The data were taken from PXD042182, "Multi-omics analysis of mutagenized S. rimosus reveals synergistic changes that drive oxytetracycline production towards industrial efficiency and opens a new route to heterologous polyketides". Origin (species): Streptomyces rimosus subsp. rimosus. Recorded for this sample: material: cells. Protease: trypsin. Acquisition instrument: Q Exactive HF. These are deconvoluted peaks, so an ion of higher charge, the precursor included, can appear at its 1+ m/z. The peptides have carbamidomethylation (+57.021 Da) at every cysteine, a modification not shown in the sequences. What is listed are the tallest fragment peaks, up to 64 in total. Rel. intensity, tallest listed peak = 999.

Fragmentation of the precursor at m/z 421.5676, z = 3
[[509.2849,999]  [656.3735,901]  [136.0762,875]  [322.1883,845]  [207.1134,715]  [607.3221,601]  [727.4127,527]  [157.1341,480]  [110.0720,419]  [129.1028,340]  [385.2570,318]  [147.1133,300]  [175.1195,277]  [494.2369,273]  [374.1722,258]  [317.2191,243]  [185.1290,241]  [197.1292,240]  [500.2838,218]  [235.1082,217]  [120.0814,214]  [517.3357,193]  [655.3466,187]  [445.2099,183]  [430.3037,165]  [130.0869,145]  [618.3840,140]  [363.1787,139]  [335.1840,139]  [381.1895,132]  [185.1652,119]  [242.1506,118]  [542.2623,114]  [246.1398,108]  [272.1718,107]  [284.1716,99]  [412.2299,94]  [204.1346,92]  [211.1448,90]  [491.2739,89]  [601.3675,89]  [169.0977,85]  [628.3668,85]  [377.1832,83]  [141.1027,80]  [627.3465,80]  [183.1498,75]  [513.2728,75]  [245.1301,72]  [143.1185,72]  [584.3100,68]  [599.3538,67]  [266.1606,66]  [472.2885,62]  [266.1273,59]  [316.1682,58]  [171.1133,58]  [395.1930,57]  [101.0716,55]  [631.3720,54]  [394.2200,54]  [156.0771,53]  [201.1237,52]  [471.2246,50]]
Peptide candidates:
  APFEPLVPGAHK, 99%
Theoretical neutral mass: 1261.6819 Da; Precursor error: -0.7 ppm; Share of listed intensity explained: 30%; Source protein: Taurine--pyruvate aminotransferase (tpa1, A0ABY3YX91); Position in protein: 165-176; Taxon: Streptomyces rimosus; Neutral mass: 1261.681 Da; Order not shown by the fragments: A1-P2, G9-A10
Fragment matches: 147.1133 y1; 284.1716 y2; 412.2299 y4; 509.2849 y5; 169.0977 b2; 316.1682 b3; 445.2099 b4; 542.2623 b5; 655.3466 b6; 129.1028 y1-H2O; 130.0869 y1-NH3; 266.1606 y2-H2O; 394.2200 y4-H2O; 141.1027 a2; 266.1273 internal GAH; 363.1787 internal PGAH; 374.1722 internal PFE; 471.2246 internal PFEP; 584.3100 internal PFEPL; 110.0720 immonium H; 120.0814 immonium F